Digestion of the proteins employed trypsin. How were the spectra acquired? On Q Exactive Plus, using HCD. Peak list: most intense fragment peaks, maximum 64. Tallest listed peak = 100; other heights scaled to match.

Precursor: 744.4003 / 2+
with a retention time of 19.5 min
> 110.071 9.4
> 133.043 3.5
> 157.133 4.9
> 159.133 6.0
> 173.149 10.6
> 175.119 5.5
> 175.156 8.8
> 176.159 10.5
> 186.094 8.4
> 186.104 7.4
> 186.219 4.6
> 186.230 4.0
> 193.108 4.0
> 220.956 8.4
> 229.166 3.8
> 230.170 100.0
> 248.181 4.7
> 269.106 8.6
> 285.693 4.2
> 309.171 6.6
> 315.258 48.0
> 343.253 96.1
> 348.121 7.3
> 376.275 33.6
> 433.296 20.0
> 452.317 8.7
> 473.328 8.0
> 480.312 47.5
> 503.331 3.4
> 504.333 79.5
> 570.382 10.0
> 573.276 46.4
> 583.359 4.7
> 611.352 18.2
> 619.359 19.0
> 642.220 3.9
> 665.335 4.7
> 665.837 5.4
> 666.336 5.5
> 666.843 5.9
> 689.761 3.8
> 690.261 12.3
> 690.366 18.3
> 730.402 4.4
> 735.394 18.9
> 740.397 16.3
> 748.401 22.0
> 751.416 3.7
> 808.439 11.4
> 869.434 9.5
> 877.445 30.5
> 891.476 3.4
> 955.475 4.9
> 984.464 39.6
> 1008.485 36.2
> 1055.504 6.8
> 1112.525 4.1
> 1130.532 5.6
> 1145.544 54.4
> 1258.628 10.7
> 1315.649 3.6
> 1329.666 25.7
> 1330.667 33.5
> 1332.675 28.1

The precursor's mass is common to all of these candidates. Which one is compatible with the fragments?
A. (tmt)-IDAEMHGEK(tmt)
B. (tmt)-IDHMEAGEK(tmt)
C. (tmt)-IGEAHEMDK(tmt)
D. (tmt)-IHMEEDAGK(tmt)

D - (tmt)-IHMEEDAGK(tmt).

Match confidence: 0.99
Annotation:
m/z 110.07: imm H
m/z 230.17: tag ion
m/z 269.11: int HM
m/z 315.26: a1+
m/z 343.25: b1+
m/z 376.28: y1+
m/z 433.30: y2+
m/z 452.32: a2+
m/z 480.31: b2+
m/z 504.33: y3+
m/z 573.28: y8++
m/z 583.36: a3+
m/z 611.35: b3+
m/z 619.36: y4+
m/z 735.39: precursor-H2O++
m/z 740.40: b4+
m/z 748.40: y5+
m/z 869.43: b5+
m/z 877.45: y6+
m/z 984.46: b6+
m/z 1008.49: y7+
m/z 1055.50: b7+
m/z 1112.53: b8+
m/z 1145.54: y8+